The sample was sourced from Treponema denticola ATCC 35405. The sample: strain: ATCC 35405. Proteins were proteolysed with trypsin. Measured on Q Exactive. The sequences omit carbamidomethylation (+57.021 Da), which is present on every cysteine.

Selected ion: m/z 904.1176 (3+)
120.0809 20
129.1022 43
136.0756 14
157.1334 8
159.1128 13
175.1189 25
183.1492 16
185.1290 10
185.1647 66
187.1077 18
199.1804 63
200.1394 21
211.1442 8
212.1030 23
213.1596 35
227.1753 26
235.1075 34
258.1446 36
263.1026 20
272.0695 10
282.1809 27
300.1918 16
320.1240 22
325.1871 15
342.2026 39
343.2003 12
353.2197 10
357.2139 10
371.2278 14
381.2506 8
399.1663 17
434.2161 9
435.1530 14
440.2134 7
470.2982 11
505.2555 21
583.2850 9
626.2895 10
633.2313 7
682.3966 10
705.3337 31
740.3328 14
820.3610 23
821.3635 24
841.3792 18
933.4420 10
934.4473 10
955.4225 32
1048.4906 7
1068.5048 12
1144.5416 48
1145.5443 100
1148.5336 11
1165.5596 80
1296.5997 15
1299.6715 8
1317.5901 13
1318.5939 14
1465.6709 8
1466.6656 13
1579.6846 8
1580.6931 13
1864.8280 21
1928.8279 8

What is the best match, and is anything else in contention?
IVSVAIAKPWDSM(ox)MPLNTNSNYSR, probability 95%

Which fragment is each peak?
{"1165.56": "y10", "185.16": "a2", "258.14": "int(SVA)", "213.16": "b2", "955.42": "y8", "282.18": "b3-H2O", "175.12": "y1", "1864.83": "y16-CH4SO", "841.38": "y7", "399.17": "int(PWD)", "300.19": "b3", "325.19": "int(PLN)", "1296.60": "y11", "371.23": "int(SVAI)", "740.33": "y6", "136.08": "immonium Y", "1466.67": "y13-CH4SO", "1068.50": "y9", "1148.53": "y10-NH3", "470.30": "b5", "626.29": "y5", "357.21": "int(VSVA)", "583.29": "y10^2", "1928.83": "y16", "381.25": "b4-H2O", "633.23": "int(PWDSM(ox))"}
Probable co-eluting peptide: IIDFGDPNIDAEACVR, charge 2, m/z 902.93; its peaks: b2 227.18, b3 342.20, y3 434.22, y4 505.26, y6 705.33, y7 820.36, y8 933.44, y10 1144.54